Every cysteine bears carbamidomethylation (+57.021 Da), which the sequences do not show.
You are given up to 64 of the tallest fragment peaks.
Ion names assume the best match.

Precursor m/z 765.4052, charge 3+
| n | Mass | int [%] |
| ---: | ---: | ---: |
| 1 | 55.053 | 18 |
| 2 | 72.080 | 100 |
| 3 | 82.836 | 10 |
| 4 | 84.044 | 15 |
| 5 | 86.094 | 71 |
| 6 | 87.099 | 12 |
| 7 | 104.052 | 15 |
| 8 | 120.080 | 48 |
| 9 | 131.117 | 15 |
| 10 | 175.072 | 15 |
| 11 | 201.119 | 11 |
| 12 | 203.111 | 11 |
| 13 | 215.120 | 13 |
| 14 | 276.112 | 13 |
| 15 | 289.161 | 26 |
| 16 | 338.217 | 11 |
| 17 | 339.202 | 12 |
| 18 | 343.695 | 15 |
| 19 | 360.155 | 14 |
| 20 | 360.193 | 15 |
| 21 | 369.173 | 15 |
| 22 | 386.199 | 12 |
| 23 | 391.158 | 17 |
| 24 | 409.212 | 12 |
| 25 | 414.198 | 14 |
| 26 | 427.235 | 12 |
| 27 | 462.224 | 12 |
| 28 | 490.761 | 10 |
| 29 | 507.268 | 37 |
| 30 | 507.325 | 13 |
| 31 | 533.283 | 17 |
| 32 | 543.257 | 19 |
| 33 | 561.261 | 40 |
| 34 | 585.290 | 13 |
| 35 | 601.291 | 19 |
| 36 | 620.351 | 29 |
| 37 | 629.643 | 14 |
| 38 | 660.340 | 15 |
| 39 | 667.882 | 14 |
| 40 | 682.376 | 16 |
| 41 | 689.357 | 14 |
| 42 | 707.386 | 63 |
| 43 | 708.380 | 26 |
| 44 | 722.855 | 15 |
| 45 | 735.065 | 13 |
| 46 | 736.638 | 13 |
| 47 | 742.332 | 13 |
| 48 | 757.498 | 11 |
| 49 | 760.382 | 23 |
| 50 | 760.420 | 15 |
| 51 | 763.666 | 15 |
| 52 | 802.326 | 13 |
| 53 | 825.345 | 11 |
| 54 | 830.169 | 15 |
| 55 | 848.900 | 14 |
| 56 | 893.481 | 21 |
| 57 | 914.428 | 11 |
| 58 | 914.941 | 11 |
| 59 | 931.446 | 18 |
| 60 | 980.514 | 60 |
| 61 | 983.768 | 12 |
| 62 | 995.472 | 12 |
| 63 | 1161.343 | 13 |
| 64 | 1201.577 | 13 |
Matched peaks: {"y3": 289.161, "y4": 360.193, "y5": 507.268, "y6": 620.351, "y7": 707.386, "y9": 893.481, "y10": 980.514, "y10++": 490.761, "y14++": 682.376, "y16++": 760.420, "b3": 391.158, "b5": 561.261, "b6": 660.340, "b9": 931.446, "b12": 1201.577, "b5-H2O": 543.257, "b9-NH3": 914.428, "internal-SS": 175.072, "internal-DQGI": 414.198, "imm. V": 72.080, "imm. Q-NH3": 84.044, "imm. L/I": 86.094, "imm. F": 120.080, "imm. L/I 13C": 87.099}
Best hit: FDQGIVDGVVNGISSVSLFAGGR
Estimated confidence: secure, 99%
Other possibilities: none close
Molecular formula: C101H160N28O33; Precursor mass error: +10.2 ppm; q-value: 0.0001; Protein match: NADH dehydrogenase, subunit L (Ubiquinone) (nuoL, I3R392); Protein positions: 621-643; Protein's organism: Haloferax mediterranei; Residues the ladder does not order: F1-Q3, G4-I5, G8-V9, V10-G12, S15-V16, G21-R23

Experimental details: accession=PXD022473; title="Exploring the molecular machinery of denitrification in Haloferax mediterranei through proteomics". The sample was prepared from Haloferax mediterranei ATCC 33500. Conditions of this sample: strain: R-4 (ATCC 33500); material: membrane fraction (detergent micelles); genotype: wild type; treatment: anaerobic with 50 mM nitrate (denitrifying); time: 6 days anaerobic incubation; medium: 20% salt water with 0.5% yeast extract; extract: Triton X-100 solubilised membrane proteins; method: reversed-phase peptide LC, positive ESI QTOF, Auto MS/MS. Digestion enzyme: trypsin. The fragments were produced by CID.